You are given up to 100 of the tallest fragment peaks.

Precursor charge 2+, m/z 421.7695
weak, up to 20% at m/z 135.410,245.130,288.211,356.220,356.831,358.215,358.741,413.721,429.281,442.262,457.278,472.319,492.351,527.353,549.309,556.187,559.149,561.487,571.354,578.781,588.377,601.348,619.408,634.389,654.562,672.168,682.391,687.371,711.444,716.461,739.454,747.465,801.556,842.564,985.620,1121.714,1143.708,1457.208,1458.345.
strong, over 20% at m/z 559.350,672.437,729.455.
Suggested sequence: LGISALIR (0.99)
PTMs: none
Elemental formula: C38H71N11O10
Calculated mass: 841.5385 Da
Mass error: -16.7 ppm
Share of listed intensity explained: 72%
Bond coverage: 5 of 7
Source protein: Glycogen debranching enzyme (PDIGIT_LOCUS14894, A0A9W4UTS3)
Measured neutral mass: 841.524 Da
Residues whose order the peaks leave open: L6-R8
Peak labels: b5 at 442.262; y4 at 472.319; y5 at 559.350; y6 at 672.437; y7-H2O at 711.444; y7 at 729.455

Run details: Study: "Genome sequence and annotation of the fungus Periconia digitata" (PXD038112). Species sampled: Periconia digitata. Recorded for this sample: strain: Y3 (CNCM I-4278); material: mycelium. The enzyme used for digestion was trypsin. Mass spectrometer: timsTOF Pro.